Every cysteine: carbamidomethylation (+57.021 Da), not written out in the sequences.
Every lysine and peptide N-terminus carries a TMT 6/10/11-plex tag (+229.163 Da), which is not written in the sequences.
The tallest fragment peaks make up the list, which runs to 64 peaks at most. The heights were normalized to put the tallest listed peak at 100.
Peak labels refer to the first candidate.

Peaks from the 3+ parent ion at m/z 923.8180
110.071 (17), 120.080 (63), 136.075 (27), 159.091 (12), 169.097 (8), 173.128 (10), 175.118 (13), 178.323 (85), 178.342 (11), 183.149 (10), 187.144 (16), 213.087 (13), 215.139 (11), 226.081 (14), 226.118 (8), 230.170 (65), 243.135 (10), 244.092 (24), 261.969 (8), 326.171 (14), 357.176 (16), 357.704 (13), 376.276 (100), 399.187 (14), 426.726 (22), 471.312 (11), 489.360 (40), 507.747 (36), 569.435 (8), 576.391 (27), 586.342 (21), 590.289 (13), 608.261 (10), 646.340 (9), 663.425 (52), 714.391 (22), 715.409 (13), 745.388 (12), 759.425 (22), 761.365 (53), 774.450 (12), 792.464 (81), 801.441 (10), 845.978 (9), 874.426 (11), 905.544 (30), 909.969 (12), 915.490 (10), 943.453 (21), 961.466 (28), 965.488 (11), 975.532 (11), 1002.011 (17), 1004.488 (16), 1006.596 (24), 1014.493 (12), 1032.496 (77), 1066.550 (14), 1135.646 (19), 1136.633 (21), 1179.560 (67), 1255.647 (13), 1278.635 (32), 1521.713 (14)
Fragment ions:
- imm(F), 120.080
- int. TI-28, 187.144
- int. TI, 215.139
- whole tag, 230.170
- int. EI, 243.135
- int. DQ, 244.092
- int. LDQ, 357.176
- y1, 376.276
- b2, 471.312
- y2, 489.360
- y3, 576.391
- b3, 586.342
- y4, 663.425
- b4, 714.391
- y5-18, 774.450
- y5, 792.464
- b5, 874.426
- y6, 905.544
- b6-18, 943.453
- b6, 961.466
- y7, 1006.596
- b7-18, 1014.493
- b7, 1032.496
- y8, 1135.646
- b8, 1179.560
- b9, 1278.635
- b11, 1521.713
Match: QLDQCSAFVNEIETIESSLK (0.99)
Modifications: only the fixed ones; Formula: C114[13C]8H199N27[15N]2O41S; Precursor error: +0.5 ppm; Matched intensity: 59%; Backbone bonds with an ion: 17 of 19; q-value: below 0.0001; Source protein: Utrophin (UTRN, P46939); Measured neutral mass: 2768.432 Da; Residues the ladder does not order: Q1-L2, N10-E11

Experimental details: Biological source: Homo sapiens. Sample details: material: cultured cells. Enzyme used for proteolysis: trypsin. Fragmentation: HCD; instrument: Orbitrap Fusion Lumos.